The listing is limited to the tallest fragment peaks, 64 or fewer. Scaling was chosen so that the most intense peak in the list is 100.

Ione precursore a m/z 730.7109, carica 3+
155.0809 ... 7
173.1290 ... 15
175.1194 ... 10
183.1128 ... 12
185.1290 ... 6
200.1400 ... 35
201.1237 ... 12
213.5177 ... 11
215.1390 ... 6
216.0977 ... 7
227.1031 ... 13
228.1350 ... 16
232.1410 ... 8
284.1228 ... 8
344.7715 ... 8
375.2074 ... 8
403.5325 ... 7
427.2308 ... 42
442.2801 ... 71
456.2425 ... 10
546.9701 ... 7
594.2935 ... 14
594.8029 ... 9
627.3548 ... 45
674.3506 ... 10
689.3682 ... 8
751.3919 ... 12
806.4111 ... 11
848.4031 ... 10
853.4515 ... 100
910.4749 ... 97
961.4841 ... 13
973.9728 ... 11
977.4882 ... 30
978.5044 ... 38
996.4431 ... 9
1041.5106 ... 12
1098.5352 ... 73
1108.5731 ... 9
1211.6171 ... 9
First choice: NLFNTAFGLLGMGPEGQPLGR selected as M+1 (prob. 90%)
Monoisotopic mass: 2188.1099 Da | Explained intensity: 74% | Cleavages seen: 11 of 20 | From protein: Major vault protein (MVP, Q14764) | Protein's organism: Homo sapiens
Annotated peaks: int. GP 155.0809, y1 175.1194, a2 200.1400, int. NT 216.0977, int. PE 227.1031, b2 228.1350, y2 232.1410, int. GPE 284.1228, b3 375.2074, y8^2 427.2308, y4 442.2801, y6 627.3548, b8-17 848.4031, y8 853.4515, y9 910.4749, b9-17 961.4841, b9 978.5044, y10 1041.5106, y11 1098.5352, y12 1211.6171

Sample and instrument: The sample comes from Homo sapiens. Conditions of this sample: material: lung tissue; clinical group: lung adenocarcinoma tumor; method: nanoLC-MS/MS, Q Exactive Plus, data-dependent, label-free. Ion dissociation was performed by HCD.